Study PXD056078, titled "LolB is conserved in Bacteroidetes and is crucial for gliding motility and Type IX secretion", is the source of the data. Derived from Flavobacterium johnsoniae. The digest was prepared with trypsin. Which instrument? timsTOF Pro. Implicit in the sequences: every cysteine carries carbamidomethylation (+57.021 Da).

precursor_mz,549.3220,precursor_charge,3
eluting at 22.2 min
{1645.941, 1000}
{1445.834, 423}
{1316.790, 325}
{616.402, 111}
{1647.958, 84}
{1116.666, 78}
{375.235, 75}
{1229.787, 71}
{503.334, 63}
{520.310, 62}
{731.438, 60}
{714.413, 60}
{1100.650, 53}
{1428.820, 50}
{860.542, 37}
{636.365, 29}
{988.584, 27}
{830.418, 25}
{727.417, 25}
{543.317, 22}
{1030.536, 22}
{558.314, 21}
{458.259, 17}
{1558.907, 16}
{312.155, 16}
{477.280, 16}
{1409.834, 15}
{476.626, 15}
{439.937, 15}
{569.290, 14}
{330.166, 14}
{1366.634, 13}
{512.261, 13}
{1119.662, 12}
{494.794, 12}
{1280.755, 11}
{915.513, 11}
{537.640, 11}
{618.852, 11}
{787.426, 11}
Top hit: SLKITQETLESRIK
Reliability: 60%
Lower-ranked matches: something unlisted [40%]
Precursor neutral mass: 1644.944 Da
Fragment annotation: 312.155 LES-H2O internal; 330.166 LES internal; 503.334 y4+; 520.310 y13+++; 543.317 prec-H2O+++; 714.413 y12-H2O++; 1428.820 y12-NH3+; 1445.834 y12+; 1558.907 y13+; 1645.941 prec+